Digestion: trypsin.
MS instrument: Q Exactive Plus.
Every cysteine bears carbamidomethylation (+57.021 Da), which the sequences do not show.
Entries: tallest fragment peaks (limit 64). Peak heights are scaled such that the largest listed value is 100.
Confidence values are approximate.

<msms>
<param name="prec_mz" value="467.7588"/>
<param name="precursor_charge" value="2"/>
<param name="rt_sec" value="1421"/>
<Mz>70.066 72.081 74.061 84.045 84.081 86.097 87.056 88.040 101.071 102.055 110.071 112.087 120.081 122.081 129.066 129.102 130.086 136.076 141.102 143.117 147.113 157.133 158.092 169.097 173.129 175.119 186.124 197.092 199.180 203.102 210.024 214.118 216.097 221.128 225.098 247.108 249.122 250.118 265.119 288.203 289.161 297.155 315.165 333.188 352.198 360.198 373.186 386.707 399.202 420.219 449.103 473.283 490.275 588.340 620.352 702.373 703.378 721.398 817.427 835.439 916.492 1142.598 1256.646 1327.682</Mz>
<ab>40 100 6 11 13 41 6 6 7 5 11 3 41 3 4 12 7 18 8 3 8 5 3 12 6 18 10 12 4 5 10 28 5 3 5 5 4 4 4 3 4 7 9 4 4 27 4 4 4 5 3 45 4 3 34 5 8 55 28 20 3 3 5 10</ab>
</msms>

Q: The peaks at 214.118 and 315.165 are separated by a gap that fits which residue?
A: A residue mass of 101.048, that of threonine (T), matches the observed gap of 101.047.

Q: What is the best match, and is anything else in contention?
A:
  VNTFLANR [99%]

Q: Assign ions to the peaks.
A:
y1 +R	175.12
y2 +N	289.16
y3 +A	360.20
y4 +L	473.28
y5 +F	620.35
y6 +T	721.40
y7 +N	835.44
b2 +VN	214.12
b3 +T	315.17
y1-NH3	158.09
y6-H2O^2+	352.20
y7-H2O	817.43
b2-NH3	197.09
b3-H2O	297.16
a2	186.12
int. NT	216.10
int. TF-CO	221.13
int. TF	249.12
V immonium	72.08
T immonium	74.06
L/I immonium	86.10
N immonium	87.06
R-NH3 immonium	112.09
F immonium	120.08

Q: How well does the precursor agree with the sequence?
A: The calculated value is m/z 467.7589, and the resulting error is -0.2 ppm.